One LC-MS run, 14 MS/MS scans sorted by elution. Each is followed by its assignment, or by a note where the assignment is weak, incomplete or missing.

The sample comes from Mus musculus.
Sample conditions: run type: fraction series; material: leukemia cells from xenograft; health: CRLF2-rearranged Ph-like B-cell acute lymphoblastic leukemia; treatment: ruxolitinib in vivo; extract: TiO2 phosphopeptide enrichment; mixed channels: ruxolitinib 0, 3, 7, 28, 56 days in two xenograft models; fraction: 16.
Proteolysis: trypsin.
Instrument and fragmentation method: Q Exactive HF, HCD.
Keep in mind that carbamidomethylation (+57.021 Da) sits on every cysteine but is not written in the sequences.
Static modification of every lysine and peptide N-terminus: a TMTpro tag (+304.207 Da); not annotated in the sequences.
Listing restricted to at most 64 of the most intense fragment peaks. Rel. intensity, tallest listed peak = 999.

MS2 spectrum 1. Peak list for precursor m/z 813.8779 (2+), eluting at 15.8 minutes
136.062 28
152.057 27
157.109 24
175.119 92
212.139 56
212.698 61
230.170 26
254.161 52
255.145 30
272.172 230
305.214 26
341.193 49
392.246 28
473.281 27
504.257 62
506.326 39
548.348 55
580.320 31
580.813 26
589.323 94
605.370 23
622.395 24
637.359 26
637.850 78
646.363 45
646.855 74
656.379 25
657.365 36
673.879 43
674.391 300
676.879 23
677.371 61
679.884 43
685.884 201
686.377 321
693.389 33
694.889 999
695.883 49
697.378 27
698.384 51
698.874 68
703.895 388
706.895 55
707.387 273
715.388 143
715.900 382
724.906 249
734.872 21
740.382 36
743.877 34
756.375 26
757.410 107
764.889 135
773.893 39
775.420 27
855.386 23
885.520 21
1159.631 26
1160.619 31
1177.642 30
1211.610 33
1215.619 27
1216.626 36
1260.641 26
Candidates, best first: {"SRGS[Phospho]PRYS[Phospho]PR": "near certain"}
Fragment annotation: 157.109 = y1-H2O+, 175.119 = y1+, 254.161 = y2-H2O+, 255.145 = y2-NH3+, 272.172 = y2+, 305.214 = tag ion, 341.193 = y3-H3PO4+, 392.246 = b1+, 504.257 = y4-H3PO4+, 548.348 = b2+, 605.370 = b3+, 674.391 = b4-H3PO4+, 757.410 = y6-H3PO4+, 764.889 = p-H3PO4++, 855.386 = y6+

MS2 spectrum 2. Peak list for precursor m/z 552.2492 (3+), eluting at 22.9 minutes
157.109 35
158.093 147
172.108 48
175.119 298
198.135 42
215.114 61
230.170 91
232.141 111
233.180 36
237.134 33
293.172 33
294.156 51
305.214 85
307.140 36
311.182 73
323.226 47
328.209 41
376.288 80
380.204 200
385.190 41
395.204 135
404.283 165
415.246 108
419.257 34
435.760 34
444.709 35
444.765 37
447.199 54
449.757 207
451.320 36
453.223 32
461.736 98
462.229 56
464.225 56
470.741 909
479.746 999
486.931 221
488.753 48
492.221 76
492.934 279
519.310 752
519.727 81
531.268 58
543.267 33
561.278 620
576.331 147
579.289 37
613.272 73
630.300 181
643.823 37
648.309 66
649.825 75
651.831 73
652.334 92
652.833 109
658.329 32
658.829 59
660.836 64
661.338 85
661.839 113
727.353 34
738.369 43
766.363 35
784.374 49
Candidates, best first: {"VDGPRS[Phospho]PS[Phospho]YGR": "near certain"}
Fragment annotation: 157.109 = y1-H2O+, 158.093 = y1-NH3+, 175.119 = y1+, 215.114 = y2-NH3+, 232.141 = y2+, 305.214 = tag ion, 311.182 = int GPR, 376.288 = a1+, 395.204 = y3+, 404.283 = b1+, 415.246 = b5++, 449.757 = b6-H3PO4++, 464.225 = y4-H3PO4+, 519.310 = b2+, 519.727 = y9-H3PO4++, 561.278 = y5-H3PO4+, 576.331 = b3+

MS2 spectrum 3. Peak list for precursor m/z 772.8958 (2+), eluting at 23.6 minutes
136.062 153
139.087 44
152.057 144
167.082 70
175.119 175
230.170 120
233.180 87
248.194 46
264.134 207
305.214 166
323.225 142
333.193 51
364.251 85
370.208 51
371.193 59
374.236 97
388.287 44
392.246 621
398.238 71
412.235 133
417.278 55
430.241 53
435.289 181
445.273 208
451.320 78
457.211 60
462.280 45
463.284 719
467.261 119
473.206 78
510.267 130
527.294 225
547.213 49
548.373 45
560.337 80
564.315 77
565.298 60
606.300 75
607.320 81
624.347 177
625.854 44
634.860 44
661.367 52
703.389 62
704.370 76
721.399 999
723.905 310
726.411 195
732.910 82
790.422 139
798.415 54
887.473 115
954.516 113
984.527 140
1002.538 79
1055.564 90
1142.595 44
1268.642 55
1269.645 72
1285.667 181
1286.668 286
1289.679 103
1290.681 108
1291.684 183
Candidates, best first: {"SAPPS[Phospho]PPPPGTR": "near certain"}
Fragment annotation: 175.119 = y1+, 305.214 = tag ion, 364.251 = a1+, 392.246 = b1+, 430.241 = y4+, 435.289 = a2+, 445.273 = b2-H2O+, 463.284 = b2+, 510.267 = y5-NH3+, 527.294 = y5+, 560.337 = b3+, 607.320 = y6-NH3+, 624.347 = y6+, 703.389 = y7-H2O+, 704.370 = y7-NH3+, 721.399 = y7+, 723.905 = p-H3PO4++, 726.411 = b5-H3PO4+, 790.422 = y8-H3PO4+, 887.473 = y9-H3PO4+, 984.527 = y10-H3PO4+, 1055.564 = y11-H3PO4+

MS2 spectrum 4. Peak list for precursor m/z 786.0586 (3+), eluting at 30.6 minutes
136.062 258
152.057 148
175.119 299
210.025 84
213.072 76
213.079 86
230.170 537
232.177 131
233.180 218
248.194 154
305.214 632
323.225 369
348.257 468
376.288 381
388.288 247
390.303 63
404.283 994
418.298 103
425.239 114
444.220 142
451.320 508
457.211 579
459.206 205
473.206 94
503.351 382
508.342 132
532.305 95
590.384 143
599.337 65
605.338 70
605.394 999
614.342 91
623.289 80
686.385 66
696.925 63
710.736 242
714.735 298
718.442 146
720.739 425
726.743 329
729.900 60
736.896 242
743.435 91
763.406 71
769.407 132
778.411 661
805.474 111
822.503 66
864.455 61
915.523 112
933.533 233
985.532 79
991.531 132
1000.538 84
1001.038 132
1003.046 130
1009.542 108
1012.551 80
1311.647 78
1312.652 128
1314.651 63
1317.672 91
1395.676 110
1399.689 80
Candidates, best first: {"VVSQSQPGSRSS[Phospho]S[Phospho]PGK": "long shot", "VVSQSQPGS[Phospho]RSSS[Phospho]PGK": "long shot", "VVSQSQPGSRS[Phospho]SS[Phospho]PGK": "long shot", "VVSQSQPGSRS[Phospho]S[Phospho]SPGK": "long shot"}
Fragment annotation, taking the likeliest candidate: 305.214 = tag ion, 376.288 = a1+, 404.283 = b1+, 451.320 = y1+, 503.351 = b2+, 508.342 = y2+, 590.384 = b3+, 605.394 = y3+, 718.442 = b4+, 805.474 = b5+, 915.523 = b6-H2O+, 933.533 = b6+

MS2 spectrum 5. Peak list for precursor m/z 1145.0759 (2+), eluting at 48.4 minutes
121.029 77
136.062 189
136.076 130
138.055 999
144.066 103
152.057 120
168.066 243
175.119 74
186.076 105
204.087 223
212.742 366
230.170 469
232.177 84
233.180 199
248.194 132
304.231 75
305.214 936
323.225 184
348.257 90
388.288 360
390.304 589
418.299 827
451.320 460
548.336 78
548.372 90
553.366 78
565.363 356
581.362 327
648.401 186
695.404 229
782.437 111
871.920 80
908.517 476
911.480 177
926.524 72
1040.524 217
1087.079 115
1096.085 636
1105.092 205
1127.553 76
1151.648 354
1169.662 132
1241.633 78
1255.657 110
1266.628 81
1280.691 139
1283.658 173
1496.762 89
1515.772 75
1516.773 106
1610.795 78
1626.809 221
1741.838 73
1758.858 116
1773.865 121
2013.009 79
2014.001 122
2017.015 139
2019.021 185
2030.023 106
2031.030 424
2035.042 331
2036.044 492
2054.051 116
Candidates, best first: {"LYNSEESRPYT[Phospho]NK": "near certain"}
Fragment annotation: 136.076 = imm. Y, 305.214 = tag ion, 390.304 = a1+, 418.299 = b1+, 451.320 = y1+, 548.336 = y2-NH3+, 553.366 = a2+, 565.363 = y2+, 581.362 = b2+, 648.401 = y3-H3PO4+, 695.404 = b3+, 782.437 = b4+, 908.517 = y5-H3PO4+, 911.480 = b5+, 1040.524 = b6+, 1096.085 = p-H3PO4++, 1127.553 = b7+, 1151.648 = y7-H3PO4+, 1255.657 = a8+, 1266.628 = b8-NH3+, 1280.691 = y8-H3PO4+, 1283.658 = b8+, 1496.762 = y10-H3PO4+, 1626.809 = b11-H3PO4+, 1773.865 = y12-H3PO4+

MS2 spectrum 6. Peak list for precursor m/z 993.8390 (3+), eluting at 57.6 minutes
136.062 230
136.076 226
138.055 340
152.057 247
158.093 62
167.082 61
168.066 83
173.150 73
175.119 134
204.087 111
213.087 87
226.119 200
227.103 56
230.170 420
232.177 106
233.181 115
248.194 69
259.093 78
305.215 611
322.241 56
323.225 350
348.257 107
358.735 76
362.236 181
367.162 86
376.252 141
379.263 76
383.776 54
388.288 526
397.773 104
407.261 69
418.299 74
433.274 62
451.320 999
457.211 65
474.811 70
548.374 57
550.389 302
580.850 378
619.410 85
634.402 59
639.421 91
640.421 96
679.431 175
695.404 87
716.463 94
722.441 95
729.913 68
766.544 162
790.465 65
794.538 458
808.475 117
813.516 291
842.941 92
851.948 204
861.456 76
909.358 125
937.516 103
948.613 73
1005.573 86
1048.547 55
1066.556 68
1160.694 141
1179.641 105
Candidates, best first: {"GKPGPDTQS[Phospho]EDIEEEEVK": "very likely", "GKPGPDT[Phospho]QSEDIEEEEVK": "long shot"}
Fragment annotation, taking the likeliest candidate: 305.215 = tag ion, 362.236 = b1+, 367.162 = int PGPD, 397.773 = b2++, 451.320 = y1+, 474.811 = b4++, 550.389 = y2+, 580.850 = b6++, 679.431 = y3+, 695.404 = b8++, 729.913 = b9-H3PO4++, 766.544 = a2+, 790.465 = y4-H2O+, 794.538 = b2+, 808.475 = y4+, 851.948 = b11-H3PO4++, 937.516 = y5+, 948.613 = b4+, 1048.547 = y6-H2O+, 1066.556 = y6+, 1160.694 = b6+, 1179.641 = y7+

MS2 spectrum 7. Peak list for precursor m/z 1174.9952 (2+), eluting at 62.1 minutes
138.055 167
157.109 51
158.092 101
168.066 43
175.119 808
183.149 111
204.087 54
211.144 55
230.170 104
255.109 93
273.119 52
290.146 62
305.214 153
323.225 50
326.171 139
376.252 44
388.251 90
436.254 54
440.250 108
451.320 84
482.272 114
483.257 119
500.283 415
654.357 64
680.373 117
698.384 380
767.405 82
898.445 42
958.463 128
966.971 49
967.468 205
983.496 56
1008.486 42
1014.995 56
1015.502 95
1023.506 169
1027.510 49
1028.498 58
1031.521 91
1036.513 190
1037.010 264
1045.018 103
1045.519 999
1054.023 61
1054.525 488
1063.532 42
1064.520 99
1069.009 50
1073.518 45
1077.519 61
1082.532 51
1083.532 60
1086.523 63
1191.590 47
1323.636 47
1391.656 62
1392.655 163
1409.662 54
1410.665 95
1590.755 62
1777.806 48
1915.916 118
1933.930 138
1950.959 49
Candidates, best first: {"MSCFSRPS[Phospho]M[Oxidation]S[Phospho]PTPLDR": "likely", "MS[Phospho]CFSRPSM[Oxidation]S[Phospho]PTPLDR": "long shot", "MSCFS[Phospho]RPSM[Oxidation]S[Phospho]PTPLDR": "long shot"}
Fragment annotation, taking the likeliest candidate: 157.109 = y1-H2O+, 158.092 = y1-NH3+, 175.119 = y1+, 273.119 = y2-NH3+, 290.146 = y2+, 305.214 = tag ion, 326.171 = int PLD, 436.254 = b1+, 482.272 = y4-H2O+, 483.257 = y4-NH3+, 500.283 = y4+, 680.373 = y6-H2O+, 698.384 = y6+, 767.405 = y7-H3PO4+, 1045.519 = a6+, 1073.518 = b6+

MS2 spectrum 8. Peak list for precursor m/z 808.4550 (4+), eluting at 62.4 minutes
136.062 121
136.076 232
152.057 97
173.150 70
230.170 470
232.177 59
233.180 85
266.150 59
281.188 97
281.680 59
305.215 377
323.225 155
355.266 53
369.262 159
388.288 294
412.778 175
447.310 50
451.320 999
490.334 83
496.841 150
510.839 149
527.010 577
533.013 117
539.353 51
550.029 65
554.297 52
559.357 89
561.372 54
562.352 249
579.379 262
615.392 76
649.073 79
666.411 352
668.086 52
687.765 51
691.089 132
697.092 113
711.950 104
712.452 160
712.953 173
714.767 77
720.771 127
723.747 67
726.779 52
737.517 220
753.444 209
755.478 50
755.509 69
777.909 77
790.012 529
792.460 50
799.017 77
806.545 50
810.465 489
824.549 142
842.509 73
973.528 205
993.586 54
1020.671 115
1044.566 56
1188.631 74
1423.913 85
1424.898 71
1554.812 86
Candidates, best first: {"KSPVGKS[Phospho]PPATGSAYGSSQK": "near certain"}
Fragment annotation: 136.076 = imm. Y, 266.150 = int PPA, 281.680 = y2-NH3++, 305.215 = tag ion, 369.262 = b1++, 412.778 = b2++, 451.320 = y1+, 490.334 = int GK, 510.839 = b4++, 539.353 = b5++, 561.372 = y2-H2O+, 562.352 = y2-NH3+, 579.379 = y2+, 666.411 = y3+, 737.517 = b1+, 753.444 = y4+, 755.509 = b6++, 777.909 = y13++, 790.012 = b7-H3PO4++, 792.460 = y5-H2O+, 806.545 = b2-H2O+, 810.465 = y5+, 824.549 = b2+, 973.528 = y6+, 1020.671 = b4+, 1044.566 = y7+, 1554.812 = y13+

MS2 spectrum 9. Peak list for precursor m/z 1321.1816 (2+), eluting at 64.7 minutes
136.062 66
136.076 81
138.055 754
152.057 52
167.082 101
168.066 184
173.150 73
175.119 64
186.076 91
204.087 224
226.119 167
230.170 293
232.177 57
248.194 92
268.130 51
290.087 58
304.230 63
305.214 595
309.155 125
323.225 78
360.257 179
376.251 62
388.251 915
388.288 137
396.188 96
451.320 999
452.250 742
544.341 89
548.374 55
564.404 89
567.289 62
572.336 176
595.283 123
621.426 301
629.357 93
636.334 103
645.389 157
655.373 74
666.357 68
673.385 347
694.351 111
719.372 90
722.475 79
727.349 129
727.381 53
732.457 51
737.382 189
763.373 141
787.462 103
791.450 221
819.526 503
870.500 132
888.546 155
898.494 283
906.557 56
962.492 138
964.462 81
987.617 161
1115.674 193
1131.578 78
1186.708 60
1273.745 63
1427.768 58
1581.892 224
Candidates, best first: {"M[Oxidation]PSTPQPPNSAGAVS[Phospho]PTGIK": "near certain"}
Fragment annotation: 305.214 = tag ion, 309.155 = int PPN, 396.188 = int PPNS, 451.320 = y1+, 452.250 = b1+, 564.404 = y2+, 572.336 = b3-CH4SO+, 621.426 = y3+, 636.334 = b3+, 673.385 = b4-CH4SO+, 719.372 = b4-H2O+, 722.475 = y4+, 737.382 = b4+, 791.450 = y14-H3PO4++, 819.526 = y5+, 888.546 = y6-H3PO4+, 898.494 = b6-CH4SO+, 962.492 = b6+, 987.617 = y7-H3PO4+, 1115.674 = y9-H3PO4+, 1186.708 = y10-H3PO4+, 1273.745 = y11-H3PO4+, 1581.892 = y14-H3PO4+

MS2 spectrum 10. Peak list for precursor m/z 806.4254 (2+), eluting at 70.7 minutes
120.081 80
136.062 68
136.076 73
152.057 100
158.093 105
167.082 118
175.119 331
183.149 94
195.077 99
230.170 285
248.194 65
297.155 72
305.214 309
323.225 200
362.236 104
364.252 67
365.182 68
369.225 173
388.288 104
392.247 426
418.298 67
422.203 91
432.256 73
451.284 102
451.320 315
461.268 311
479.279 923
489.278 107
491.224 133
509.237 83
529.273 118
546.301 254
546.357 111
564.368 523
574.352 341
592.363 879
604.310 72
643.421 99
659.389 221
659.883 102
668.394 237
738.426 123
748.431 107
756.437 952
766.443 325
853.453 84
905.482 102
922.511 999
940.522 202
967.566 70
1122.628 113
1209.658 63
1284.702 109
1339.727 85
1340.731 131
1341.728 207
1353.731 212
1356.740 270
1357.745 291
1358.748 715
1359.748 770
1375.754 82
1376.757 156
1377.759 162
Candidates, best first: {"SSIPS[Phospho]PIGGSLGR": "near certain"}
Fragment annotation: 158.093 = y1-NH3+, 175.119 = y1+, 305.214 = tag ion, 364.252 = a1+, 392.247 = b1+, 432.256 = y4+, 451.284 = a2+, 461.268 = b2-H2O+, 479.279 = b2+, 489.278 = y5+, 529.273 = y6-NH3+, 546.301 = y6+, 564.368 = a3+, 574.352 = b3-H2O+, 592.363 = b3+, 659.389 = y7+, 738.426 = y8-H2O+, 756.437 = y8+, 922.511 = y10-H3PO4+, 1122.628 = y12-H3PO4+

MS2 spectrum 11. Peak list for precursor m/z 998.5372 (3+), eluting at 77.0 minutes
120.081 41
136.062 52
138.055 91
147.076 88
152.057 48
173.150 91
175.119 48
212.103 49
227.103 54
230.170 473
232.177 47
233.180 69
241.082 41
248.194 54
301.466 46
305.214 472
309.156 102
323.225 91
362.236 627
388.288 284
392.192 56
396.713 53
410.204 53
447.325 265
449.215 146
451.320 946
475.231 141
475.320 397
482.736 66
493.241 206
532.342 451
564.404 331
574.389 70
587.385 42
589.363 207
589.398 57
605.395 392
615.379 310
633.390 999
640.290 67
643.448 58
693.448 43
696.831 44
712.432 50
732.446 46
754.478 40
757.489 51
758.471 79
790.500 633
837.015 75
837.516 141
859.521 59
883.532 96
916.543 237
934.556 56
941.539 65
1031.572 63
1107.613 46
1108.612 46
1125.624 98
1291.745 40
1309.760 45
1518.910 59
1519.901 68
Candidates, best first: {"GIGTPPNTT[Phospho]PIKNGS[Phospho]PEIK": "likely", "GIGTPPNT[Phospho]TPIKNGS[Phospho]PEIK": "long shot"}
Fragment annotation, taking the likeliest candidate: 212.103 = int PN, 227.103 = int PE, 305.214 = tag ion, 309.156 = int PPN, 362.236 = b1+, 410.204 = int TPPN, 447.325 = a2+, 451.320 = y1+, 475.320 = b2+, 532.342 = b3+, 564.404 = y2+, 605.395 = a4+, 615.379 = b4-H2O+, 633.390 = b4+, 643.448 = int PIK, 693.448 = y3+, 712.432 = b5-H2O+, 757.489 = int PIKN, 790.500 = y4+, 837.015 = y10-H3PO4++, 837.516 = y10-H3PO4++ M+1, 859.521 = y5-H3PO4+, 916.543 = y6-H3PO4+, 941.539 = b7+, 1125.624 = b9-H3PO4+

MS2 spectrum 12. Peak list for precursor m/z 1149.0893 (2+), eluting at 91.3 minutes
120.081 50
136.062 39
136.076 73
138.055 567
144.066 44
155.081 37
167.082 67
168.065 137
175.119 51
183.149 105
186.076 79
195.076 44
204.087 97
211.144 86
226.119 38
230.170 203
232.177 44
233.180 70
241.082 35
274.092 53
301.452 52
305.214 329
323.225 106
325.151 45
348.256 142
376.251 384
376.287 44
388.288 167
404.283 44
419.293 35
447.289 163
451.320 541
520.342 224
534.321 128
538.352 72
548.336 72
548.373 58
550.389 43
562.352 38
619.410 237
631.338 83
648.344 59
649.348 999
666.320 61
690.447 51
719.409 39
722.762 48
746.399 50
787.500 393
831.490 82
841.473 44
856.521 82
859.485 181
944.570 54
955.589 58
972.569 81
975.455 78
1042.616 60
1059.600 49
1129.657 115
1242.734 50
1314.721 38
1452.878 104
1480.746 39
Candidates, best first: {"AASDPLLSSVS[Phospho]PAVS[Phospho]K": "toss-up", "AASDPLLSS[Phospho]VSPAVS[Phospho]K": "toss-up"}
Fragment annotation, taking the likeliest candidate: 183.149 = int PL-CO, 211.144 = int PL, 305.214 = tag ion, 348.256 = a1+, 376.251 = b1+, 419.293 = a2+, 447.289 = b2+, 451.320 = y1+, 520.342 = y2-H3PO4+, 534.321 = b3+, 619.410 = y3-H3PO4+, 631.338 = b4-H2O+, 649.348 = b4+, 690.447 = y4-H3PO4+, 746.399 = b5+, 787.500 = y5-H3PO4+, 831.490 = a6+, 841.473 = b6-H2O+, 859.485 = b6+, 944.570 = a7+, 972.569 = b7+, 1059.600 = b8+, 1314.721 = b11-H3PO4+

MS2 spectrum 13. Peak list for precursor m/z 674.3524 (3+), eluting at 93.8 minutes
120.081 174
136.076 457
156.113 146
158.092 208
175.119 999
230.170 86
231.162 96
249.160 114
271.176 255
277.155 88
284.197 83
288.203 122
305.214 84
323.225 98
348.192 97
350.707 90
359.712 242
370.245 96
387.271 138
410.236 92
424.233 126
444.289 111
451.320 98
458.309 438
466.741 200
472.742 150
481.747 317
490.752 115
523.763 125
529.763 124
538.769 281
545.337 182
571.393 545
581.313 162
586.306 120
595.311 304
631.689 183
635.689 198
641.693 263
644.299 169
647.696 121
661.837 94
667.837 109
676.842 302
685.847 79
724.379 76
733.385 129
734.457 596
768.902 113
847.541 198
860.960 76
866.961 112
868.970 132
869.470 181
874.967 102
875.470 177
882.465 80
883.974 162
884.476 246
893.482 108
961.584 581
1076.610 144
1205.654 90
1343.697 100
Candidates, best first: {"RTSS[Phospho]EDNLYLAVLR": "likely", "RTS[Phospho]SEDNLYLAVLR": "long shot"}
Fragment annotation, taking the likeliest candidate: 136.076 = imm. Y, 158.092 = y1-NH3+, 175.119 = y1+, 231.162 = b1++, 249.160 = int LY-CO, 271.176 = y2-NH3+, 277.155 = int LY, 284.197 = int LAV, 288.203 = y2+, 305.214 = tag ion, 348.192 = int YLA, 359.712 = b4-H3PO4++, 370.245 = y3-NH3+, 387.271 = y3+, 424.233 = b5-H3PO4++, 458.309 = y4+, 481.747 = b6-H3PO4++, 538.769 = b7-H3PO4++, 545.337 = b2-NH3+, 571.393 = y5+, 595.311 = b8-H3PO4++, 641.693 = p-H3PO4+++, 644.299 = b8++, 676.842 = b9-H3PO4++, 733.385 = b10-H3PO4++, 734.457 = y6+, 768.902 = b11-H3PO4++, 847.541 = y7+, 961.584 = y8+, 1076.610 = y9+, 1205.654 = y10+

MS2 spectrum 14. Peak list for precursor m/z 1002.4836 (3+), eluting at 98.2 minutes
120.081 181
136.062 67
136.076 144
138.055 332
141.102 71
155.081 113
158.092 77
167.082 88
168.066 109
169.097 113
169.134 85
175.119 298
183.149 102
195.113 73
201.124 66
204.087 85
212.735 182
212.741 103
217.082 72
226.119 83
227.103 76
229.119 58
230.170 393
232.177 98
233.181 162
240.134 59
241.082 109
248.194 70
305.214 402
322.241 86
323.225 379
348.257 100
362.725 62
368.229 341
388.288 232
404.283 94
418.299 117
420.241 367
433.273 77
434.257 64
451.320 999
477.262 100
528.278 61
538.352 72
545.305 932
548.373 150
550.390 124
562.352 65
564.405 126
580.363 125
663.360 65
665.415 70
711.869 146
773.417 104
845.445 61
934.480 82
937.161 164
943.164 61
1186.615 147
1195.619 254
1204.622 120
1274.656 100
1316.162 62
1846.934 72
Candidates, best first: {"DGPPS[Phospho]ALGS[Phospho]RESLATLSELDLGAER": "toss-up", "DGPPS[Phospho]ALGSRES[Phospho]LATLSELDLGAER": "long shot"}
Fragment annotation, taking the likeliest candidate: 158.092 = y1-NH3+, 175.119 = y1+, 305.214 = tag ion, 420.241 = b1+, 477.262 = b2+, 528.278 = y5-NH3+, 545.305 = y5+, 773.417 = y7+, 1274.656 = y12+